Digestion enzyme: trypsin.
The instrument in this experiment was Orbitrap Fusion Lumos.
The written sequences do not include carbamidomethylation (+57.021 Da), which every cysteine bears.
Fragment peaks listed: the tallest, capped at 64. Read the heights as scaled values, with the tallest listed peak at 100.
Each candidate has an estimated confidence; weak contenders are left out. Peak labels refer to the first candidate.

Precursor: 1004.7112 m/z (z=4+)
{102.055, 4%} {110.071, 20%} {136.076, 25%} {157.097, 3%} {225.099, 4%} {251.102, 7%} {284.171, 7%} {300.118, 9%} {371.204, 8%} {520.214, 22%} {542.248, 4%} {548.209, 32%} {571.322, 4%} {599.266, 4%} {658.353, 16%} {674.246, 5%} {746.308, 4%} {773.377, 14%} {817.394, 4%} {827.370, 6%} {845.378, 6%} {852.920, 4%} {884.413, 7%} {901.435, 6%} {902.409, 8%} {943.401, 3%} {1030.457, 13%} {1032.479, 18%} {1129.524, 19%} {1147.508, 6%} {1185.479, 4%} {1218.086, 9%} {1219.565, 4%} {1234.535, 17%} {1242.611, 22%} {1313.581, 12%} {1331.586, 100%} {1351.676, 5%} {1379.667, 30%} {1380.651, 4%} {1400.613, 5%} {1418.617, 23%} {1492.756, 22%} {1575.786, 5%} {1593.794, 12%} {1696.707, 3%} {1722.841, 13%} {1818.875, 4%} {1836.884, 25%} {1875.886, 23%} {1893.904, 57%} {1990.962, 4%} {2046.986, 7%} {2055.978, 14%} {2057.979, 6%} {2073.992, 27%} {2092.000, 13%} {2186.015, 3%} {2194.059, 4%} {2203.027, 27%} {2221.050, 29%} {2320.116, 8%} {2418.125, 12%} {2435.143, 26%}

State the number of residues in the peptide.
The peptide has 38 residues.

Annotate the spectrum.
284.171 → y2
371.204 → y3
571.322 → y5
658.353 → y6
773.377 → y7
901.435 → y8
1032.479 → y9
1147.508 → y10
1234.535 → y11
1331.586 → y12
1418.617 → y13
1696.707 → y15
599.266 → y16^3
548.209 → b5
746.308 → b7
845.378 → b8
1030.457 → b11
1129.524 → b12
1242.611 → b13
1379.667 → b14
1492.756 → b15
1593.794 → b16
1722.841 → b17
1836.884 → b18
1893.904 → b19
1990.962 → b20
2092.000 → b21
2221.050 → b22
2320.116 → b23
2435.143 → b24
1218.086 → b24^2
884.413 → y8-NH3
1313.581 → y12-H2O
1400.613 → y13-H2O
827.370 → b8-H2O
1575.786 → b16-H2O
852.920 → b17-H2O^2
1818.875 → b18-H2O
1875.886 → b19-H2O
2073.992 → b21-H2O
2203.027 → b22-H2O
2418.125 → b24-NH3
520.214 → a5
1351.676 → a14
157.097 → internal VG
225.099 → internal SH
251.102 → internal YS
300.118 → internal SPD
542.248 → internal PTEVD
674.246 → internal PSDMQD
102.055 → Imm-E
110.071 → Imm-H
136.076 → Imm-Y

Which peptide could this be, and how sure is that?
1. [Gln->pyro-Glu]-QSPDHPTVGAGVLHITENGPTEVDYSPSDMQDSSLSHK - 99%